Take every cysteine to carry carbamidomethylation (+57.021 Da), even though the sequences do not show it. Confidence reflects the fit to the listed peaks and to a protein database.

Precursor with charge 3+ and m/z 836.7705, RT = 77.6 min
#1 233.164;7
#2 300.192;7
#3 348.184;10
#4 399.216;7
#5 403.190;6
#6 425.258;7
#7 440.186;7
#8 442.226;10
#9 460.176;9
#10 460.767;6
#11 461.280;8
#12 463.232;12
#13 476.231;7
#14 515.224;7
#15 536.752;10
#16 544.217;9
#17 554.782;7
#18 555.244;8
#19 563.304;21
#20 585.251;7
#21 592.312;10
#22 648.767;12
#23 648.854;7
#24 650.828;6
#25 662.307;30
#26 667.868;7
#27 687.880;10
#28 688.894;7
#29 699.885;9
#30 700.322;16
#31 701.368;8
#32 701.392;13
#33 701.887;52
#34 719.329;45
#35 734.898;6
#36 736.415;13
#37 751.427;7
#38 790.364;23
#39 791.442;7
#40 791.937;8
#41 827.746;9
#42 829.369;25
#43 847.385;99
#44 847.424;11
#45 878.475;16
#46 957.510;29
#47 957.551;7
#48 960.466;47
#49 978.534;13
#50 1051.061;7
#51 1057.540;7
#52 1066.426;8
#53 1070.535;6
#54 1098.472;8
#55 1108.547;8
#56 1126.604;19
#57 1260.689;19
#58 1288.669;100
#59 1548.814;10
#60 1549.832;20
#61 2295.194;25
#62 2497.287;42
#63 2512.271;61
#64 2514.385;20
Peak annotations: 348.184: y3, 662.307: y6, 719.329: y7, 790.364: y8, 847.385: y9, 960.466: y10, 399.216: b4, 957.510: b9, 563.304: b11++, 1288.669: b12, 701.368: b13++, 1548.814: b14, 829.369: y9-H2O, 592.312: internal PAYIF
Candidate: DVAISRPFAPAYIFLGAGAENSNK (90%)
PTMs: none
Molecular formula: C114H174N30O34
Calculated monoisotopic mass: 2507.2809 Da
Precursor mass error: +3.5 ppm
Cleavages seen: 11 of 23
Protein: DUF3078 domain-containing protein (SAMN05444388_101411, A0A1M5GH43)
Position in protein: 148-171
Organism: Flavobacterium johnsoniae
Measured neutral mass: 2507.290 Da
Order not shown by the fragments: D1-I4, S5-A9, P10-A11, A19-N21, S22-K24

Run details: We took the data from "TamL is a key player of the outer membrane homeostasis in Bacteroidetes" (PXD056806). Material from Flavobacterium johnsoniae was analysed. Sample details: medium: CYE medium. The digesting enzyme was trypsin. Spectra from timsTOF Pro.